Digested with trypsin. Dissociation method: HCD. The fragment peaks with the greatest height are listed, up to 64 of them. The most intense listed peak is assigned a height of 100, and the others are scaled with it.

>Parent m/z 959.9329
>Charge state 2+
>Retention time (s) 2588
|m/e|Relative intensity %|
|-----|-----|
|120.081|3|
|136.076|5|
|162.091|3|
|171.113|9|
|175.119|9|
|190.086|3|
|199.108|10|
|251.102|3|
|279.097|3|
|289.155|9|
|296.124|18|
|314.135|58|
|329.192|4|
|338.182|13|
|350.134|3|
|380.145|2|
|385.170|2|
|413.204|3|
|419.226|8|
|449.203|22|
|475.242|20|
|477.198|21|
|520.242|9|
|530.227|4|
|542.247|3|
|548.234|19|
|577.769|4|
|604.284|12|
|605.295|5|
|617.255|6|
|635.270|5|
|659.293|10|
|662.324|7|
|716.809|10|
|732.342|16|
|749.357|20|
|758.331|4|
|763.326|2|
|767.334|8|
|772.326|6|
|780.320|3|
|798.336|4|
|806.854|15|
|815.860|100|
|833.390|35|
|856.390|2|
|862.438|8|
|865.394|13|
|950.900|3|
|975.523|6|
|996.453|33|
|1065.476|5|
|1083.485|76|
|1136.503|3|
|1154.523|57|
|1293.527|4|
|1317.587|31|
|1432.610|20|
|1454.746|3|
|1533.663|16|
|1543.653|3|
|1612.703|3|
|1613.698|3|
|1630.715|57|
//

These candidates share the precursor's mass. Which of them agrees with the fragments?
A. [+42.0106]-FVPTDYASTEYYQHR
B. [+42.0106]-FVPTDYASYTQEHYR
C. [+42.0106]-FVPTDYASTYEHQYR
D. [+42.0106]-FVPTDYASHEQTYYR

B - [+42.0106]-FVPTDYASYTQEHYR. Matched fragment ions of the b and y series: 17 for A, 22 for B, 19 for C and 18 for D.

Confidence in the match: 0.99
Fragment assignments: y1 at 175.12; y2 at 338.18; y3 at 475.24; y4 at 604.28; y5 at 732.34; y6 at 833.39; y7 at 996.45; y8 at 1083.49; y8++ at 542.25; y9 at 1154.52; y9++ at 577.77; y10 at 1317.59; y10++ at 659.29; y11 at 1432.61; y11++ at 716.81; y12 at 1533.66; y12++ at 767.33; y13 at 1630.72; y13++ at 815.86; y14++ at 865.39; b1 at 190.09; b2 at 289.16; y8-H2O at 1065.48; y9-H2O at 1136.50; y12-H2O++ at 758.33; y13-H2O at 1612.70; y13-NH3 at 1613.70; y13-H2O++ at 806.85; y14-H2O++ at 856.39; a1 at 162.09; int PT-CO at 171.11; int PT at 199.11; int SY at 251.10; int DY at 279.10; int PTD-H2O at 296.12; int PTD at 314.14; int DYA at 350.13; int TDY at 380.15; int VPTD at 413.20; int PTDY at 477.20; int PTDYA at 548.23; int PTDYAS at 635.27; imm F at 120.08; imm Y at 136.08